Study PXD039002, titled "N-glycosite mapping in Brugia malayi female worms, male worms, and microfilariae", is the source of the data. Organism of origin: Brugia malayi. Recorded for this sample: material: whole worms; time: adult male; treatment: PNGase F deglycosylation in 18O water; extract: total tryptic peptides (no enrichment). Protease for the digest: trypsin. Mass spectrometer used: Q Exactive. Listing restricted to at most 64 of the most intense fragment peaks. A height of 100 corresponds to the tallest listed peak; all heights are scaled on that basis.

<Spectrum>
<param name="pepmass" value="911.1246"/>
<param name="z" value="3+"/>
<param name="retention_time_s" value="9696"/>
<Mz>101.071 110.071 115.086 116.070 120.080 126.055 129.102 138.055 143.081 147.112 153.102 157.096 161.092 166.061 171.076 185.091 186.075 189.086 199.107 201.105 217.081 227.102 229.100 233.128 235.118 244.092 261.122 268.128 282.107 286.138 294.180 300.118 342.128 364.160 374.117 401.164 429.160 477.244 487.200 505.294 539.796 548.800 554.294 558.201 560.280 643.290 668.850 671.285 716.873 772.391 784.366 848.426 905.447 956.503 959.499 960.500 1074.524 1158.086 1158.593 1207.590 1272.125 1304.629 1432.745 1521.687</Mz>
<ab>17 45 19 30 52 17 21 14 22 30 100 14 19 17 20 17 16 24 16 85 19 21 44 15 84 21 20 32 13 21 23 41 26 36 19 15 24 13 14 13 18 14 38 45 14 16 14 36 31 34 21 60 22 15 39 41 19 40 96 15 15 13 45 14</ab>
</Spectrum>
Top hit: STPMPSDEELIVPHEITLSTPYFK
Confidence: 90%
Not ruled out: none close
Modified residues: none | Bonds covered: 8 of 23 | Source protein: Bm6811 (Bm6811, A0A0J9Y0U2) | Measured neutral mass: 2730.352 Da | Order not shown by the fragments: S1-T2, P5-V12, P13-I16, T17-T20, P21-Y22
Fragment matches:
110.071: Imm-H
120.080: Imm-F
129.102: y1-H2O
147.112: y1
161.092: a2
171.076: b2-H2O
189.086: b2
268.128: b3-H2O
282.107: PSD-H2O internal
286.138: b3
294.180: y2
300.118: PSD internal
364.160: PHE internal
374.117: DEE internal
429.160: PSDE internal
477.244: PHEI internal
487.200: DEEL internal
554.294: y4
558.201: PSDEE internal
671.285: PSDEEL internal
716.873: y12^2
848.426: y22^3
905.447: p-NH3^3
956.503: y8
1158.086: y20^2
1158.593: y20^2 iso1
1272.125: y22^2
1432.745: y12